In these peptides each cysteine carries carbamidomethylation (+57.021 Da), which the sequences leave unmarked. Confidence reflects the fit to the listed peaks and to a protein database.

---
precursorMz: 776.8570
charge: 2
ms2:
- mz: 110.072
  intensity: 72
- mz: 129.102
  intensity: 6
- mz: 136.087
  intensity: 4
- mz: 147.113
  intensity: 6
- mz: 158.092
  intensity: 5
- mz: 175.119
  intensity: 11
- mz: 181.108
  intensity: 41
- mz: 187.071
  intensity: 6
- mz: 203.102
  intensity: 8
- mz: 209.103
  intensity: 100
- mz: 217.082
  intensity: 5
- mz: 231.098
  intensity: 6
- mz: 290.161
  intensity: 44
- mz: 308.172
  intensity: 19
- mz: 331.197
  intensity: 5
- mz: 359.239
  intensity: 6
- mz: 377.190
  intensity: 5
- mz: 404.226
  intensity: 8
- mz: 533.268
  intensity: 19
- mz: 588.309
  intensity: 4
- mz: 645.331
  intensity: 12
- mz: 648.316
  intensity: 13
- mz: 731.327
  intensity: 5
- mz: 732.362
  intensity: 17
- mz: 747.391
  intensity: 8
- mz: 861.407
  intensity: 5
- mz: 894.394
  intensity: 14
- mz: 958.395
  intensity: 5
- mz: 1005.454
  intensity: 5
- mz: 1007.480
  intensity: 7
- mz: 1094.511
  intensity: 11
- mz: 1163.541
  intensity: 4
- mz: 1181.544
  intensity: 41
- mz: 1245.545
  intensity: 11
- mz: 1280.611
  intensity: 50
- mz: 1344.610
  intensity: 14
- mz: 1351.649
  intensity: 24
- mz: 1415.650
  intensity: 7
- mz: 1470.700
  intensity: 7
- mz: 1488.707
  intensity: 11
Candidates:
#1 HAVSSLYM[+15.9949]DEATGR (secure)
Modified residues: oxidation on M8
Formula: C64H101N19O24S
Calculated mass: 1551.6988 Da
Mass error: +0.4 ppm
Share of listed intensity explained: 78%
Bond coverage: 7 of 13
From protein: SFRICE_017831 (LOC118273340, A0A2H1VNR4)
Residues: 375-388
Organism: Spodoptera frugiperda
Precursor neutral mass: 1551.699 Da
Residues whose order the peaks leave open: S4-L6, Y7-D9, A11-G13
Peak assignments: {"209.103": "b2", "110.072": "Imm-H", "1280.611": "y12-CH4SO", "290.161": "b3-H2O", "181.108": "a2", "1181.544": "y11-CH4SO", "1351.649": "y13-CH4SO", "533.268": "y5", "308.172": "b3", "1344.610": "y12", "894.394": "y8-CH4SO", "1245.545": "y11", "1094.511": "y10-CH4SO", "175.119": "y1", "404.226": "y4", "1415.650": "y13", "1007.480": "y9-CH4SO", "958.395": "y8", "377.190": "b4-H2O", "158.092": "y1-NH3"}

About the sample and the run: Species in the dataset: Spodoptera frugiperda and Trichoplusia ni. Sample details: strain: Sf21; material: cells; extract: tryptic peptides, high pH reversed-phase prefractionated; method: MaxQuant Andromeda peak list, HCD FTMS. Enzyme used for proteolysis: trypsin. Multiply charged fragments may be listed at their singly charged m/z, since the data were charge-deconvoluted.